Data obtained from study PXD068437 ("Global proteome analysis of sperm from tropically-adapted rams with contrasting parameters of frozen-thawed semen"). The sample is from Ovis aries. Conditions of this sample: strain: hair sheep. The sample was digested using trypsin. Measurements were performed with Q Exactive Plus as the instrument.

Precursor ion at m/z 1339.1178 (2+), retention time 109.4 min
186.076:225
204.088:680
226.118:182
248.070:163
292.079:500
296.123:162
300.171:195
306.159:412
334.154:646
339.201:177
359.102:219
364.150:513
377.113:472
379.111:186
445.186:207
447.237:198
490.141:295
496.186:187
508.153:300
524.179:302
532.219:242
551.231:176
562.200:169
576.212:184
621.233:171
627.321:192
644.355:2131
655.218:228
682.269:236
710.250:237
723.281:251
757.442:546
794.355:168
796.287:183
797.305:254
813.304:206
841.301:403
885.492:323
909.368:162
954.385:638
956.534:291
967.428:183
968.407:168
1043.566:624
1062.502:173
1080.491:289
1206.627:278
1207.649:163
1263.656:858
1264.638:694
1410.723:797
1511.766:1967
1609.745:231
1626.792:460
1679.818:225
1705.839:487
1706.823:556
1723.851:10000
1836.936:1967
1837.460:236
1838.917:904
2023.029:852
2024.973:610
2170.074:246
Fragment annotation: 226.118 [int PQ]; 248.070 [int C[Carbamidomethyl]S]; 292.079 [b2]; 300.171 [int WL]; 306.159 [y2]; 334.154 [int FW]; 339.201 [int QLP]; 359.102 [int C[Carbamidomethyl]SE-H2O]; 364.150 [int SEF]; 377.113 [int C[Carbamidomethyl]SE]; 379.111 [b3]; 447.237 [int FWL]; 490.141 [b4-H2O]; 508.153 [b4]; 524.179 [int C[Carbamidomethyl]SEF]; 627.321 [y5-NH3]; 644.355 [y5]; 655.218 [b5]; 757.442 [y6]; 813.304 [a6]; 841.301 [b6]; 885.492 [y7]; 954.385 [b7]; 956.534 [y8]; 1043.566 [y9]; 1206.627 [y10]; 1263.656 [y11]; 1410.723 [y12]; 1511.766 [y13]; 1626.792 [y14]; 1705.839 [y15-H2O]; 1706.823 [y15-NH3]; 1723.851 [y15]; 1836.936 [y16]; 2023.029 [y17]; 2170.074 [y18]
Best candidate: MC[Carbamidomethyl]SEFWLPDTFGYSAQLPQIMR, 99%
Precursor mass error: +1.3 ppm
Cleavages seen: 17 of 21